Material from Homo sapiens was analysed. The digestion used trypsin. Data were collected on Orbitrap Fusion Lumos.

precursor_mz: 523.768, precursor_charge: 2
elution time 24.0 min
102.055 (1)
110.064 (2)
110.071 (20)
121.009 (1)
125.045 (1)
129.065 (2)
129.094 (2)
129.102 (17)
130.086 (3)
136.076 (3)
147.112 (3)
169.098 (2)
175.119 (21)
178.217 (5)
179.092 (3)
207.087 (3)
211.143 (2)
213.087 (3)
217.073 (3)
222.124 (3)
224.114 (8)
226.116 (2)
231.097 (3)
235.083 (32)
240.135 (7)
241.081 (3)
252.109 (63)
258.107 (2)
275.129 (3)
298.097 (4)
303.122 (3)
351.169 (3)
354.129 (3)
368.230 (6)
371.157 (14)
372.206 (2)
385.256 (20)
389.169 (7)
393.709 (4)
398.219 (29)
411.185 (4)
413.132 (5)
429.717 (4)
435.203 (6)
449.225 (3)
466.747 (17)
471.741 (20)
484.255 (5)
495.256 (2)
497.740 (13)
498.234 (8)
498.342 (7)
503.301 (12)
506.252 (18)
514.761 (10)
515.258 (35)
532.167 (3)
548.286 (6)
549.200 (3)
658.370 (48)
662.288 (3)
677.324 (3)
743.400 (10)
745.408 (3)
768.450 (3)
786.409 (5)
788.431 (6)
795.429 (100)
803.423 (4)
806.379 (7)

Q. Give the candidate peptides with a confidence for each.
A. NHHC[Carbamidomethyl]IPLR
Conf.: 99%

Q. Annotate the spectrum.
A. imm(H) 110.071 | y1 175.119 | internal IP 211.143 | a2 224.114 | b2-NH3 235.083 | b2 252.109 | internal HC[Carbamidomethyl] 298.097 | y3-NH3 368.230 | b3-H2O 371.157 | y3 385.256 | b3 389.169 | y6 2+ 398.219 | internal HC[Carbamidomethyl]I 411.185 | y7 2+ 466.747 | y4 498.342 | p-H2O 2+ 514.761 | p-NH3 2+ 515.258 | b4-NH3 532.167 | b4 549.200 | y5 658.370 | b5 662.288 | y6 795.429

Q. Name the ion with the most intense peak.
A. m/z 795.429 corresponds to y6, i.e. the last 6 residues (HCIPLR), charge 1+.